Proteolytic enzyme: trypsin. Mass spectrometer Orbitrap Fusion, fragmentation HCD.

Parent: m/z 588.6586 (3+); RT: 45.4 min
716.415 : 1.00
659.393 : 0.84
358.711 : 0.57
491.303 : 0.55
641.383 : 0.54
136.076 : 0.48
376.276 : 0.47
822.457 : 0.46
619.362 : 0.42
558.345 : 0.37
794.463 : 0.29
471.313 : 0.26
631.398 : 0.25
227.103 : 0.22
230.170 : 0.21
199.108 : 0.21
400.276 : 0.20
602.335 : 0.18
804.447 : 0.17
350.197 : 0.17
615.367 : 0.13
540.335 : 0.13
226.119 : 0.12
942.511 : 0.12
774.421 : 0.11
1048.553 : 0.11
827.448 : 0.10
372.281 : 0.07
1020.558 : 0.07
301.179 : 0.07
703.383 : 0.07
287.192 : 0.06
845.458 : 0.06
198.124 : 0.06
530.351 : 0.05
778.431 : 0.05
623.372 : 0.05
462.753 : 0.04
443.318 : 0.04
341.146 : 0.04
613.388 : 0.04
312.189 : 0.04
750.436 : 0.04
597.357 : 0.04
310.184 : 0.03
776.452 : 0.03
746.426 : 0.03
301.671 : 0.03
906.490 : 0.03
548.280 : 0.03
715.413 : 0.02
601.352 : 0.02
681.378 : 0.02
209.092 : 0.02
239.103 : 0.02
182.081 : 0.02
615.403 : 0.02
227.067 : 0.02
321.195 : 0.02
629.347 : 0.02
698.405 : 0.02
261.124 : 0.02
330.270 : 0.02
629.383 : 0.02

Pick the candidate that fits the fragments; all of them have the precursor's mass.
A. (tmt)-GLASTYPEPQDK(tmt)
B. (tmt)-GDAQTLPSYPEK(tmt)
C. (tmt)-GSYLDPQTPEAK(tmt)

Candidate A.

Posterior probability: 99%
Assigned peaks: y1 376.276, y2 491.303, y3 619.362, y3^2 310.184, y4 716.415, y4^2 358.711, y5 845.458, y6 942.511, b1 287.192, b2 400.276, b3 471.313, b4 558.345, b5 659.393, b6 822.457, b8 1048.553, y3-H2O 601.352, y3-NH3 602.335, y3-H2O^2 301.179, y3-NH3^2 301.671, y4-H2O 698.405, y4-NH3^2 350.197, y5-H2O 827.448, y6-H2O^2 462.753, b4-H2O 540.335, b5-H2O 641.383, b6-H2O 804.447, a2 372.281, a3 443.318, a4 530.351, a5 631.398, a6 794.463, a8 1020.558, internal PQ-CO 198.124, internal PE-CO 199.108, internal PE-H2O 209.092, internal PQ 226.119, internal PE 227.103, internal YP 261.124, internal PQD 341.146, imm. Y 136.076, whole tag 230.170